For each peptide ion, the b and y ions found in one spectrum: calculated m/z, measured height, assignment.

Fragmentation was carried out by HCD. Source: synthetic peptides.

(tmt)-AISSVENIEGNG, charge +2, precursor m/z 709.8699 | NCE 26
190.082	0.07 = y2
247.104	0.03 = y3
301.207	0.02 = b1
376.146	0.07 = y4
414.291	0.07 = b2
501.323	0.02 = b3
588.355	0.16 = b4
603.273	0.02 = y6
687.424	0.48 = b5
816.466	0.48 = b6
930.509	1.00 = b7
1043.593	0.50 = b8
1172.636	0.32 = b9
1229.657	0.13 = b10

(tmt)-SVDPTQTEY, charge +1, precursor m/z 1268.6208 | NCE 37
317.202	0.29 = b1
416.271	0.15 = b2
531.298	1.00 = b3
628.350	0.03 = b4
729.398	0.04 = b5
857.457	0.04 = b6

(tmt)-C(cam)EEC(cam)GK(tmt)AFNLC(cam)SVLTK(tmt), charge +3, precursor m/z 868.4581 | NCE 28
376.276	0.50 = y1
390.201	0.12 = b1
477.323	0.60 = y2
519.243	0.20 = b2
590.407	0.58 = y3
611.802	0.30 = b6²⁺
647.320	0.30 = b7²⁺
648.286	0.20 = b3
689.476	0.20 = y4
720.854	0.58 = b8²⁺
776.508	0.42 = y5
777.876	0.70 = b9²⁺
834.418	1.00 = b10²⁺
898.529	0.16 = y12²⁺
914.433	0.62 = b11²⁺
936.539	0.44 = y6
957.949	0.26 = b12²⁺
978.544	0.14 = y13²⁺
1007.483	0.40 = b13²⁺
1043.065	0.14 = y14²⁺
1049.623	0.16 = y7
1064.026	0.36 = b14²⁺
1107.587	0.12 = y15²⁺
1114.549	0.12 = b15²⁺
1163.666	0.12 = y8

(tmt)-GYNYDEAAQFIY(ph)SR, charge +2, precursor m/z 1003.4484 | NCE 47
175.119	0.87 = y1
262.151	0.27 = y2
287.192	1.00 = b1
450.255	0.46 = b2
505.181	0.20 = y3
564.298	0.76 = b3
618.265	0.07 = y4
727.361	0.25 = b4
765.333	0.09 = y5
842.388	0.83 = b5
971.431	0.40 = b6
1035.466	0.03 = y8
1042.468	0.23 = b7
1113.505	0.11 = b8
1241.564	0.03 = b9

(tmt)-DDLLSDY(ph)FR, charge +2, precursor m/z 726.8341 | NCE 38
175.119	0.58 = y1
322.187	0.06 = y2
345.197	0.36 = b1
460.224	1.00 = b2
565.217	0.69 = y3
573.308	0.44 = b3
680.244	0.09 = y4
686.392	0.43 = b4
767.276	0.26 = y5
773.424	0.11 = b5
880.360	0.17 = y6
888.451	0.64 = b6
993.444	0.40 = y7
1108.471	0.19 = y8
1131.481	0.14 = b7
1278.549	0.10 = b8

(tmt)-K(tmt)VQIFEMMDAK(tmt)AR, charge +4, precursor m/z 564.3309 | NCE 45
175.119	0.82 = y1
246.156	0.08 = y2
294.218	0.25 = b1²⁺
302.211	0.02 = y3²⁺
337.729	0.61 = y4²⁺
343.752	0.27 = b2²⁺
395.243	0.03 = y5²⁺
407.781	1.00 = b3²⁺
464.323	0.38 = b4²⁺
526.283	0.12 = y7²⁺
537.857	0.31 = b5²⁺
587.428	0.12 = b1
590.804	0.04 = y8²⁺
602.379	0.44 = b6²⁺
664.339	0.09 = y9²⁺
667.899	0.13 = b7²⁺
674.451	0.20 = y4
686.497	0.06 = b2
720.881	0.04 = y10²⁺
789.478	0.07 = y5
790.933	0.05 = b9²⁺
814.555	0.09 = b3
834.444	0.03 = y12²⁺
920.518	0.08 = y6
1051.559	0.08 = y7
1074.708	0.03 = b5
1180.602	0.07 = y8
1203.750	0.02 = b6
1327.670	0.10 = y9
1440.754	0.03 = y10
1568.813	0.02 = y11
1667.881	0.02 = y12

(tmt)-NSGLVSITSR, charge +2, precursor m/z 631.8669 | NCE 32
175.119	1.00 = y1
262.151	0.15 = y2
344.213	0.47 = b1
363.199	0.12 = y3
431.245	0.28 = b2
476.283	0.06 = y4
488.267	0.27 = b3
563.315	0.22 = y5
601.351	0.74 = b4
662.383	0.22 = y6
700.419	0.67 = b5
775.467	0.09 = y7
787.451	0.79 = b6
832.489	0.41 = y8
900.535	0.34 = b7
919.521	0.61 = y9
1001.583	0.30 = b8

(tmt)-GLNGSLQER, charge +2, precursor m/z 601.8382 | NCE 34
175.119	1.00 = y1
287.192	0.21 = b1
304.162	0.07 = y2
400.276	0.17 = b2
432.220	0.03 = y3
514.319	0.12 = b3
545.304	0.02 = y4
571.340	0.09 = b4
632.336	0.02 = y5
658.372	0.25 = b5
689.358	0.06 = y6
771.456	0.17 = b6
803.401	0.07 = y7
899.515	0.11 = b7
916.485	0.04 = y8
1028.557	0.13 = b8

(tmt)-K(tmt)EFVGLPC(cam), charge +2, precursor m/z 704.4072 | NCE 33
179.048	0.14 = y1
276.101	1.00 = y2
389.185	0.02 = y3
481.807	0.08 = b4²⁺
510.318	0.42 = b5²⁺
566.860	0.42 = b6²⁺
587.428	0.02 = b1
615.387	0.02 = b7²⁺
716.471	0.02 = b2
863.539	0.02 = b3
962.608	0.03 = b4
1019.629	0.09 = b5
1132.713	0.12 = b6

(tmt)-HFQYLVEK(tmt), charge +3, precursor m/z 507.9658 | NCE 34
257.652	0.03 = b2²⁺
302.697	0.02 = y3²⁺
321.682	1.00 = b3²⁺
367.229	0.18 = b1
376.276	0.32 = y1
403.213	0.64 = b4²⁺
459.755	0.05 = b5²⁺
505.318	0.66 = y2
514.298	0.17 = b2
604.387	0.52 = y3
642.356	0.29 = b3
717.471	0.11 = y4
805.419	0.14 = b4
880.534	0.05 = y5
918.503	0.04 = b5

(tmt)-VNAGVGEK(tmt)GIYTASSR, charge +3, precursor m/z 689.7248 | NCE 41
175.119	0.94 = y1
262.151	0.21 = y2
329.239	0.91 = b1
349.183	0.15 = y3
420.220	0.25 = y4
443.282	0.84 = b2
514.319	0.35 = b3
521.268	0.27 = y5
571.340	1.00 = b4
606.351	0.32 = y9²⁺
607.369	0.36 = b8²⁺
635.880	0.93 = b9²⁺
670.409	0.42 = b5
670.872	0.06 = y10²⁺
684.331	0.37 = y6
692.422	0.53 = b10²⁺
699.383	0.28 = y11²⁺
727.430	0.24 = b6
748.917	0.07 = y12²⁺
773.953	0.33 = b11²⁺
777.428	0.29 = y13²⁺
797.415	0.13 = y7
812.946	0.21 = y14²⁺
824.477	0.23 = b12²⁺
854.437	0.49 = y8
856.473	0.33 = b7
859.996	0.12 = b13²⁺
869.968	0.50 = y15²⁺
903.512	0.05 = b14²⁺
947.028	0.37 = b15²⁺
1211.695	0.07 = y9
1397.759	0.25 = y11
1553.849	0.04 = y13

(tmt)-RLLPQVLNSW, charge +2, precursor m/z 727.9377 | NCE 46
205.097	0.26 = y1
292.129	0.15 = y2
386.271	0.33 = b1
419.279	1.00 = b5²⁺
468.813	0.14 = b6²⁺
499.355	0.14 = b2
525.355	0.02 = b7²⁺
582.377	0.04 = b8²⁺
612.439	0.19 = b3
709.492	0.11 = b4
837.551	0.62 = b5
936.619	0.11 = b6
1049.703	0.02 = b7
1163.746	0.02 = b8